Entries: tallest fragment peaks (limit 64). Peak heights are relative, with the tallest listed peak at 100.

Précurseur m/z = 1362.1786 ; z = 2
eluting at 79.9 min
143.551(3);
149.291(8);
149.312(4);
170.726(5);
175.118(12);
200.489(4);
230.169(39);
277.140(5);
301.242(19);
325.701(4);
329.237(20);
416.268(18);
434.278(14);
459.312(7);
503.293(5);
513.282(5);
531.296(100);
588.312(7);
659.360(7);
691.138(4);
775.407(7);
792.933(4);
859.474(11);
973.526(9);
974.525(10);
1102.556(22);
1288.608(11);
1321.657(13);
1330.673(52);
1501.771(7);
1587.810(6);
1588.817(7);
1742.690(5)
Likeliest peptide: (+229.16)-VSN(+0.98)GAGSM(+15.99)SVSLVADENPFAQGALR [fairly high, 90%]
Chemical formula: C112[13C]4H188N31[15N]O41S; Theoretical neutral mass: 2722.3435 Da; Matched intensity: 68%; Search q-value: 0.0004; Organism: Mus musculus
Labelled peaks: 175.118 -> y1 | 859.474 -> y8 | 973.526 -> y9 | 1102.556 -> y10 | 1288.608 -> y12 | 1587.810 -> y15 | 329.237 -> b1 | 416.268 -> b2 | 531.296 -> b3 | 588.312 -> b4 | 659.360 -> b5 | 513.282 -> b3-H2O | 301.242 -> a1 | 503.293 -> a3 | 230.169 -> intact tag | 974.525 -> y9 13C | 1588.817 -> y15 13C

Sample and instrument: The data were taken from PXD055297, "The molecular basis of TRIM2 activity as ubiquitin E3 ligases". Organisms in this study: Homo sapiens and Mus musculus. Sample conditions: method: TMT isobaric labelling, high pH reversed-phase fractionation, nanoLC-MS/MS DDA; fraction: fraction 11. Proteins were proteolysed with trypsin. For these spectra the fragmentation method was HCD.